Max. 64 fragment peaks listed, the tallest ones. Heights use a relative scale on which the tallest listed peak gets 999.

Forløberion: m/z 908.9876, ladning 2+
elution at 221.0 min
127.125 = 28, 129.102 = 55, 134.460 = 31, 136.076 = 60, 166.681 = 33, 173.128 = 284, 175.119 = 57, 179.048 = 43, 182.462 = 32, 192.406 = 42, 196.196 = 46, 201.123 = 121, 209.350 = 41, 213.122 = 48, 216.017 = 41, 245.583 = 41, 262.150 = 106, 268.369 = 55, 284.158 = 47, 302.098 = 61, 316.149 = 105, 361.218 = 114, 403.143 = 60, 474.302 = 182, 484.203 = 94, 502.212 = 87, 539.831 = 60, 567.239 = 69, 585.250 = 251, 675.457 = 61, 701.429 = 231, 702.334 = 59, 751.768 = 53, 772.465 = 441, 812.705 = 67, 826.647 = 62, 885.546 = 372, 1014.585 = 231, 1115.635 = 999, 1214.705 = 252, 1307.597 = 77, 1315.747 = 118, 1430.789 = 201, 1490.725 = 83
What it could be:
1. TVDADTVTELAQVIVSR, 99%
PTMs: none
Monoisotopic mass: 1815.9578 Da
Intensity explained: 79%
Cleavages seen: 14 of 16
Order not shown by the fragments: T1-V2, Q12-V13
Explained peaks: 1115.635: y10 | 772.465: y7 | 885.546: y8 | 173.128: a2 | 1214.705: y11 | 585.250: b6-H2O | 1014.585: y9 | 701.429: y6 | 1430.789: y13 | 474.302: y4 | 201.123: b2 | 1315.747: y12 | 361.218: y3 | 262.150: y2 | 316.149: b3 | 484.203: b5-H2O | 502.212: b5 | 302.098: int. DAD | 403.143: int. DADT | 702.334: b7 | 175.119: y1

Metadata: The analysed material came from Homo sapiens. Sample details: strain: K562; treatment: none (nuclear proteome); extract: nuclear extract, FASP digest; method: label-free, UPS2 spike-in. Ion dissociation was performed by HCD.